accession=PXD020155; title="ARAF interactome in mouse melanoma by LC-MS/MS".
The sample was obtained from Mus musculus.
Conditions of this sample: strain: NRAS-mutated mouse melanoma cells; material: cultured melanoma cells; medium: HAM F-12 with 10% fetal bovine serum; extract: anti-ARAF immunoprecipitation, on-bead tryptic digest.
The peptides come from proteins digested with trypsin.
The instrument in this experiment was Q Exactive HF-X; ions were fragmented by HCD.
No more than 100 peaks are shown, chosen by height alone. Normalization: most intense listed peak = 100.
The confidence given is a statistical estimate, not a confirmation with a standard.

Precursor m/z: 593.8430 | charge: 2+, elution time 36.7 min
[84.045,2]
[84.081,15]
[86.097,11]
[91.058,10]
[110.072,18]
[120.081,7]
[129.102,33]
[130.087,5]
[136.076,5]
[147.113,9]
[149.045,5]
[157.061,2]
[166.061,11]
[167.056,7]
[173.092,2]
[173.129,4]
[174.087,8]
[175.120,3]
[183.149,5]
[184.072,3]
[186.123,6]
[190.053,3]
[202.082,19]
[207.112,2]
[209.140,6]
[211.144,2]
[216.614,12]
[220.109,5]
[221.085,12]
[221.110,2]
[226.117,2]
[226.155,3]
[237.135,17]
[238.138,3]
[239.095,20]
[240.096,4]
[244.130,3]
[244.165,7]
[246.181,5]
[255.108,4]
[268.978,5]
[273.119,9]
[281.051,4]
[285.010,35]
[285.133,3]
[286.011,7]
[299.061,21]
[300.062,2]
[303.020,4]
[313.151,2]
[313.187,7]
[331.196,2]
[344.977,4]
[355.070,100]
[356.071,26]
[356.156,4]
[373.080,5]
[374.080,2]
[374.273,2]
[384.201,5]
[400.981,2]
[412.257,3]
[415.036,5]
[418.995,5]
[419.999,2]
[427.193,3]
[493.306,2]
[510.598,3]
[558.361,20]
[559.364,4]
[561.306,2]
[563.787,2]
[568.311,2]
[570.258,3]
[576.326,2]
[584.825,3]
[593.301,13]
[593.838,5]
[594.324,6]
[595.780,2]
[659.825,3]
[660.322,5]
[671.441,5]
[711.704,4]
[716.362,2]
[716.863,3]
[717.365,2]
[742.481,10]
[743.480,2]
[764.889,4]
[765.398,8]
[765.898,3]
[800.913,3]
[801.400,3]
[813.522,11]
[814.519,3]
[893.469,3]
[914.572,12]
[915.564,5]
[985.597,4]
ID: NSATAALPSKVK (confident)
Molecular formula: C51H91N15O17
Calculated monoisotopic mass: 1185.6717 Da
Precursor error: -0.2 ppm
Intensity explained: 30%
Bonds covered: 9 of 11
Precursor neutral mass: 1185.671 Da
Cleavage: one end was not made by the enzyme
Residues whose order the peaks leave open: N1-S2, P8-S9
Assignments:
147.113: y1
246.181: y2
374.273: y3
558.361: y5
671.441: y6
742.481: y7
813.522: y8
914.572: y9
985.597: y10
493.306: y10++
202.082: b2
273.119: b3
129.102: y1-H2O
130.087: y1-NH3
184.072: b2-H2O
255.108: b3-H2O
356.156: b4-H2O
427.193: b5-H2O
174.087: a2
226.117: ATA-H2O internal
244.130: ATA internal
313.187: PSK internal
412.257: PSKV internal
84.081: immonium K-NH3
86.097: immonium L/I
559.364: y5 13C
743.480: y7 13C
814.519: y8 13C